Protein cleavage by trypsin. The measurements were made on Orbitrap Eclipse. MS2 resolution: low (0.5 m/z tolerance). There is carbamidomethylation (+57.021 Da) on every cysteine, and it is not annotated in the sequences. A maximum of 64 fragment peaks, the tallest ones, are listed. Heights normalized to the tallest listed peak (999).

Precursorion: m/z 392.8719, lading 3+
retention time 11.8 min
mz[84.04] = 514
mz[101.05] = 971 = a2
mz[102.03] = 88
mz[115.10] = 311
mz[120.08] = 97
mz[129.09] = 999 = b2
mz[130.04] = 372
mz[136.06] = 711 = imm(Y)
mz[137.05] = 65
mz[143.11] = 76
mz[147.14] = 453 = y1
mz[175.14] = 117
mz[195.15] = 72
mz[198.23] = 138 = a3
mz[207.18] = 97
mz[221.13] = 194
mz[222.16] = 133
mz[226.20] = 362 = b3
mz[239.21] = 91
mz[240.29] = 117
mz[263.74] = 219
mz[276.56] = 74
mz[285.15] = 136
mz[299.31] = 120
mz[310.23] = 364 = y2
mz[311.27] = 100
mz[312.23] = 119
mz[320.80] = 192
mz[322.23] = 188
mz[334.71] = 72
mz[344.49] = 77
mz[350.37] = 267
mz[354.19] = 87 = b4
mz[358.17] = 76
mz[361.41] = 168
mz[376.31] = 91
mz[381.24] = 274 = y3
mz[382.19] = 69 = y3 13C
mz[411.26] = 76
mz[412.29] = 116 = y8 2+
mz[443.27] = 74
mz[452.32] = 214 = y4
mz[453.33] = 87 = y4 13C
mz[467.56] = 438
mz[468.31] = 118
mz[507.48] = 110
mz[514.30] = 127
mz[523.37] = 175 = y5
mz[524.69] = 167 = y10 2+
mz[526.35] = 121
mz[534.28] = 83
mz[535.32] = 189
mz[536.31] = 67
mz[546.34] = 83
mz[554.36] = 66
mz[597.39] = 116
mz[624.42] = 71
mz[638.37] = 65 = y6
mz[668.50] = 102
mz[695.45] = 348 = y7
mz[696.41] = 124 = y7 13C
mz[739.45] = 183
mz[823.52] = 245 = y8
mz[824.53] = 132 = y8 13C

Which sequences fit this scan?
GAPQKGDAAAYK
Confidence: confident, 99%

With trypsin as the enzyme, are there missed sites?
Yes: after K5 (1 in all).

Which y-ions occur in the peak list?
y1, y2, y3, y4, y5, y6, y7, y8 and y10.

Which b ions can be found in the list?
b2, b3 and b4.